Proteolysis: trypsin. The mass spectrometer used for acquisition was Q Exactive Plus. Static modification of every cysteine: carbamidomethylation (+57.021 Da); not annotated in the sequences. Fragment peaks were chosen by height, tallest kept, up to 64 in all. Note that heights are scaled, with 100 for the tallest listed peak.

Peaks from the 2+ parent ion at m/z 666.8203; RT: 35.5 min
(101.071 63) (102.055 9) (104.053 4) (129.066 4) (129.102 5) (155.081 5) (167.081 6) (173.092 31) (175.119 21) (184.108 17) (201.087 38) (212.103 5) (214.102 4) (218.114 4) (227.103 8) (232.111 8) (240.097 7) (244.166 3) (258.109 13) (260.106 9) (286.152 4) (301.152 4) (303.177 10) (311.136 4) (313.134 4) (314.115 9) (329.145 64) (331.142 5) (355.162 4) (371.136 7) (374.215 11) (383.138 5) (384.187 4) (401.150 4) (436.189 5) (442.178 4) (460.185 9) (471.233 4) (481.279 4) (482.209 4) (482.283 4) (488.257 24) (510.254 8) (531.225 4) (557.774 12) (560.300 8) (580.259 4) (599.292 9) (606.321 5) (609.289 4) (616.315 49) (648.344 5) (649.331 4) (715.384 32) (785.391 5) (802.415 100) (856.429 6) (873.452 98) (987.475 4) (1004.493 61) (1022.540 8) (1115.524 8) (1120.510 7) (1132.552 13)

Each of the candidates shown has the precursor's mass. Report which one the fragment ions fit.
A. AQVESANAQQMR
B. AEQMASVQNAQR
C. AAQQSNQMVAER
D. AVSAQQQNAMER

Final answer: B, AEQMASVQNAQR.

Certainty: 0.99
What each peak is:
101.071: immonium Q
102.055: immonium E
104.053: immonium M
173.092: a2
175.119: y1
201.087: b2
232.111: internal QM-CO
240.097: internal EQ-H2O
258.109: internal EQ
260.106: internal QM
286.152: y2-NH3
301.152: a3
303.177: y2
311.136: b3-H2O
329.145: b3
331.142: internal QMA
374.215: y3
442.178: b4-H2O
460.185: b4
471.233: y4-NH3
488.257: y4
531.225: b5
557.774: y10-H2O++
599.292: y5-NH3
616.315: y5
715.384: y6
785.391: y7-NH3
802.415: y7
856.429: y8-NH3
873.452: y8
987.475: y9-NH3
1004.493: y9
1115.524: y10-NH3
1132.552: y10